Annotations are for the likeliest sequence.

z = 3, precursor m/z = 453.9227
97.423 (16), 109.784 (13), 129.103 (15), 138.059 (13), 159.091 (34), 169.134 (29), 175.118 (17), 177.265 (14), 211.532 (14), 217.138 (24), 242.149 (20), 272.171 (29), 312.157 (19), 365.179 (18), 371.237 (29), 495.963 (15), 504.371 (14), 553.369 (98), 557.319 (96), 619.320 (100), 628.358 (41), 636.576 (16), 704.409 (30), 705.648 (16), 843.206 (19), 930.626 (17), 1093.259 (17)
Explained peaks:
ion	m/z
y1	175.12
y2	272.17
y3	371.24
y4	557.32
y5	628.36
b5	619.32
imm. W	159.09
ID: FRDISIAWVPR, high
Modified residues: none | Monoisotopic mass: 1358.7459 Da | Precursor mass error: +0.3 ppm | Bond coverage: 6 of 10 | Taxon: Nitrososphaera viennensis | Measured neutral mass: 1358.746 Da

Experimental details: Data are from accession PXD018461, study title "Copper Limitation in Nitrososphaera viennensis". The sample derives from Nitrososphaera viennensis EN76. Experimental condition: strain: EN76; material: cells; treatment: copper limitation (TETA chelator); time: 13 days; extract: TRIzol protein extract. Digested with trypsin. Mass spectrometer used: Q Exactive Plus. The peak lists were processed by MaxQuant, which moves fragments of known charge to their 1+ m/z.